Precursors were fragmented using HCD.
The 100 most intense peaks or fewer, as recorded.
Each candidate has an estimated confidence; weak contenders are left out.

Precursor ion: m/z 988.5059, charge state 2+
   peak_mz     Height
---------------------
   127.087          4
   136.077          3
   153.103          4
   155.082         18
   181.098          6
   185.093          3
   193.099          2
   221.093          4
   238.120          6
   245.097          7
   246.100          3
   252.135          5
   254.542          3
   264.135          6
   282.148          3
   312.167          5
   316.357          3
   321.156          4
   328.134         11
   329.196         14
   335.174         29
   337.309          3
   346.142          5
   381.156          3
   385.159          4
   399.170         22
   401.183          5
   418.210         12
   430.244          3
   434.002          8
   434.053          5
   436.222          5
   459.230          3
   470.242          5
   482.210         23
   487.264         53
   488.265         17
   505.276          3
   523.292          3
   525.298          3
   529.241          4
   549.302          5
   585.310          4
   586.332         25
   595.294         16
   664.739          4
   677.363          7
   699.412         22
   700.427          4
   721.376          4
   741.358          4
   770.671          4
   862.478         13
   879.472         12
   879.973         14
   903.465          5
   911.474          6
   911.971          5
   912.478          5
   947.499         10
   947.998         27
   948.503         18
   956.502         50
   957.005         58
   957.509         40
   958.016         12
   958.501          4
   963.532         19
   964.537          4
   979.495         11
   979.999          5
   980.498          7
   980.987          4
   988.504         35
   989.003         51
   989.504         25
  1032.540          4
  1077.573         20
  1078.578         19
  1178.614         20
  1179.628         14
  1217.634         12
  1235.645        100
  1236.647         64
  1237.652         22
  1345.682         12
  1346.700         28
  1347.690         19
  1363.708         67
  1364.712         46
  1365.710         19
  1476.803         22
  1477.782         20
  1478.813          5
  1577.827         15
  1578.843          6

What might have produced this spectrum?
  PGPM(+15.99)TLQGTNTYLVGTGPR: 98%

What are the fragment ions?
* 127.087 = a2+
* 136.077 = immonium Y
* 155.082 = b2+
* 245.097 = internal PM(+15.99)
* 246.100 = internal PM(+15.99) M+1
* 252.135 = b3+
* 312.167 = y3-NH3+
* 328.134 = internal PM(+15.99)T-H2O
* 329.196 = y3+
* 335.174 = b4-CH4SO+
* 346.142 = internal PM(+15.99)T
* 381.156 = b4-H2O+
* 399.170 = b4+
* 430.244 = y4+
* 436.222 = b5-CH4SO+
* 459.230 = internal PM(+15.99)TL
* 470.242 = y5-NH3+
* 482.210 = b5-H2O+
* 487.264 = y5+
* 488.265 = y5+ M+1
* 549.302 = b6-CH4SO+
* 586.332 = y6+
* 595.294 = b6-H2O+
* 677.363 = b7-CH4SO+
* 699.412 = y7+
* 741.358 = b7+
* 862.478 = y8+
* 911.474 = y17++
* 911.971 = y17++ M+1
* 912.478 = y17++ M+2
* 956.502 = prec-CH4SO++
* 957.005 = prec-CH4SO++ M+1
* 957.509 = prec-CH4SO++ M+2
* 958.016 = prec-CH4SO++ M+3
* 963.532 = y9+
* 964.537 = y9+ M+1
* 979.495 = prec-H2O++
* 979.999 = prec-H2O++ M+1
* 980.498 = prec-H2O++ M+2
* 988.504 = prec++
* 989.003 = prec++ M+1
* 989.504 = prec++ M+2
* 1077.573 = y10+
* 1078.578 = y10+ M+1
* 1178.614 = y11+
* 1217.634 = y12-H2O+
* 1235.645 = y12+
* 1236.647 = y12+ M+1
* 1237.652 = y12+ M+2
* 1345.682 = y13-H2O+
* 1346.700 = y13-NH3+
* 1363.708 = y13+
* 1364.712 = y13+ M+1
* 1365.710 = y13+ M+2
* 1476.803 = y14+
* 1577.827 = y15+
* 1578.843 = y15+ M+1

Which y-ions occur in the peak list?
y3, y4, y5, y6, y7, y8, y9, y10, y11, y12, y13, y14, y15 and y17.

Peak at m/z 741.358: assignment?
At m/z 741.358: b7+, corresponding to the first 7 residues (PGPMTLQ), charge 1+.

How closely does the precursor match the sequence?
The error is +7.0 ppm, given a calculated m/z of 988.4989.

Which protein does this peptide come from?
Endoribonuclease LACTB2 (LACTB2, Q53H82), residues 23 to 41.